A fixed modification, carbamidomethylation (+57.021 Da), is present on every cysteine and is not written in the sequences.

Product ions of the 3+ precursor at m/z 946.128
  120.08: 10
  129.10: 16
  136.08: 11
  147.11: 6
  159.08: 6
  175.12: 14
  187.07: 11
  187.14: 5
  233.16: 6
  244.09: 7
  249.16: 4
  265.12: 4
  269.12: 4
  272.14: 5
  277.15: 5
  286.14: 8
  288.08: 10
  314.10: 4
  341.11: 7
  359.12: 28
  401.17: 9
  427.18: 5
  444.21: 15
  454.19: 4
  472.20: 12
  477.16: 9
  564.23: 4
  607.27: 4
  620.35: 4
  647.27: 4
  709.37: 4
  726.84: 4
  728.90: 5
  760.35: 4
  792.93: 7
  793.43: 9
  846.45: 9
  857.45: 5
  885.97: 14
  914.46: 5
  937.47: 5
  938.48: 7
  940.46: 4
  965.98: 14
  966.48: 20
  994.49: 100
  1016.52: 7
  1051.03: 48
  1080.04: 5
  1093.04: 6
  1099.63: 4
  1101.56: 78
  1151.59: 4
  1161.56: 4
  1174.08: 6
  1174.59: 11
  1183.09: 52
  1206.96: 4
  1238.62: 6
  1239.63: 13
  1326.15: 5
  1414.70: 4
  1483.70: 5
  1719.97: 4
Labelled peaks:
Imm-F 120.08
Imm-Y 136.08
a2 159.08
y1 175.12
b2 187.07
b3 244.09
LY-CO internal 249.16
YT internal 265.12
y2-NH3 272.14
LY internal 277.15
GDL internal 286.14
DGD internal 288.08
b4-H2O 341.11
b4 359.12
DGDL internal 401.17
a5 444.21
b5-H2O 454.19
b5 472.20
y5 620.35
y13 2+ 728.90
y14 2+ 792.93
y14 2+ isotope 793.43
y7 846.45
y15 2+ 857.45
y16 2+ 885.97
precursor-NH3 3+ 940.46
y17 2+ 965.98
y17 2+ isotope 966.48
y18 2+ 994.49
y19 2+ 1051.03
y20-NH3 2+ 1093.04
y20 2+ 1101.56
y21-H2O 2+ 1174.08
y21-NH3 2+ 1174.59
y21 2+ 1183.09
y22 2+ 1239.63
Sequences that fit: {"ADGDLYTLGCGEQGQLGRVPELFANR": 0.99}
Mods: only the fixed ones; Protein: Regulator of chromosome condensation (RCC1, P18754); Position in protein: 189-214; Organism: Homo sapiens; Measured neutral mass: 2835.362 Da; Order not shown by the fragments: A1-D2, G14-V19, P20-E21, L22-N25

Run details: Species: Homo sapiens. Note that fragmentation was by HCD.